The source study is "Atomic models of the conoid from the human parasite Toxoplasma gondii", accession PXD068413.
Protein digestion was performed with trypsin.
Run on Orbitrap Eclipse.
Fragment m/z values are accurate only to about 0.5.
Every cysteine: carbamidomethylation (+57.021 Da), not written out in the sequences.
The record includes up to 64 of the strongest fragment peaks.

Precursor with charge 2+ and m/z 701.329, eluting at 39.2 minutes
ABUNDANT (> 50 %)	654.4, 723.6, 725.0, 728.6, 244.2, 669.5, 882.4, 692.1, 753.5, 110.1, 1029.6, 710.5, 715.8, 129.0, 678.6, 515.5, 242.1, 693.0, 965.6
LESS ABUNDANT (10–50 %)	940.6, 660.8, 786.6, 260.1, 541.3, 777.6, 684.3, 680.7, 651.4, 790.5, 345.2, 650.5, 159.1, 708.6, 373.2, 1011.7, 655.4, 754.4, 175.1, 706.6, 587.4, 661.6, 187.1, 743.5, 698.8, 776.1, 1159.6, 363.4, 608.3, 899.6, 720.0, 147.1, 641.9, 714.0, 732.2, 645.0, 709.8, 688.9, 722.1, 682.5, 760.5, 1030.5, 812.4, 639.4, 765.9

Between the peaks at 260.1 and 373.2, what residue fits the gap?
The two peaks differ by 113.1; this matches leucine or isoleucine (L/I), residue mass 113.1.

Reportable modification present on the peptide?
Affirmative: oxidation on M5.

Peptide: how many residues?
12 residues.

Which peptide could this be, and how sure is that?
DSGIM[Oxidation]EVLCHPK, very high

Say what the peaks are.
ion	m/z
y5	654.4
y2	244.2
y7	882.4
y6	753.5
Imm-H	110.1
y8	1029.6
y8++	515.5
b3-H2O	242.1
b3	260.1
y4	541.3
b4	373.2
y5 isotope	655.4
y6 isotope	754.4
a2	175.1
y1	147.1
y8 isotope	1030.5

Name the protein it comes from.
Uncharacterized protein (TGME49_209200, S8GUR6), residues 475 to 486.